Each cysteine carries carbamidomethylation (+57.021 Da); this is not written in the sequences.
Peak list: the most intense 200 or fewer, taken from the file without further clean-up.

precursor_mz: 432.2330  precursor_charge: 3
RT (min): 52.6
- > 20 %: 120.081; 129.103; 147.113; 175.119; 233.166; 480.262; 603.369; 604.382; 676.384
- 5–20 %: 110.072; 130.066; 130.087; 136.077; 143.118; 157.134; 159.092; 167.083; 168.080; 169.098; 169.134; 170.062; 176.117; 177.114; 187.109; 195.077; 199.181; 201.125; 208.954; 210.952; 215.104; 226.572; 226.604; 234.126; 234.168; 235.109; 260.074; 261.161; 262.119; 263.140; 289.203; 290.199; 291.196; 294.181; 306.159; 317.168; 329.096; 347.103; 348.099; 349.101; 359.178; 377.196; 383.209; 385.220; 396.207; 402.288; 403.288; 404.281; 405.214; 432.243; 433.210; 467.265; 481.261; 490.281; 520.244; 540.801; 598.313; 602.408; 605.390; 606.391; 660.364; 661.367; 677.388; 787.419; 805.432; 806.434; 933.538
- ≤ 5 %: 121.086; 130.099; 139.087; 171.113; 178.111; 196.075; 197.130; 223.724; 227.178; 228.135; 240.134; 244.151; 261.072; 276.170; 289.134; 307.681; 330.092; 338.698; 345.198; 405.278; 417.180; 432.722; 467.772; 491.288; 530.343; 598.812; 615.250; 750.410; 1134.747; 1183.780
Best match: VDFKEPVWFK
Certainty: firm, 99%
PTMs: none | Chemical formula: C65H91N13O15 | Calculated mass: 1293.6758 Da | Error: +1.1 ppm | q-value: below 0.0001 | Protein match: Chlorophyll a-b binding protein 3, chloroplastic (LHCB3, Q9S7M0) | Residues the ladder does not order: P6-V7
Explained peaks: 120.081 [F immonium]; 129.103 [y(1)-H2O]; 147.113 [y(1)]; 480.262 [y(3)]; 676.384 [y(5)]; 130.087 [y(1)-NH3]; 159.092 [W immonium]; 294.181 [y(2)]; 677.388 [y(5) iso1]; 187.109 [a(2)]; 215.104 [b(2)]; 467.265 [y(7)^2+]; 787.419 [y(6)-H2O]; 805.432 [y(6)]; 405.214 [internal-FKE]; 806.434 [y(6) iso1]; 598.313 [y(9)^2+]; 520.244 [internal-DFKE]; 481.261 [y(3) iso1]; 540.801 [y(8)^2+]; 383.209 [internal-PVW]; 121.086 [F immonium iso1]; 338.698 [y(5)^2+]; 598.812 [y(9)^2+ iso1]; 276.170 [y(2)-H2O]; 467.772 [y(7)^2+ iso1]

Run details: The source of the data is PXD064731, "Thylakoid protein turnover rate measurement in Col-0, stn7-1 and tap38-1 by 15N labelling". This one is from Arabidopsis thaliana. Sample conditions: strain: Col-0; genotype: wild type; treatment: 15N metabolic labelling. For digestion, trypsin was used. For these measurements the instrument was Orbitrap Exploris 240 and fragmentation was done by HCD.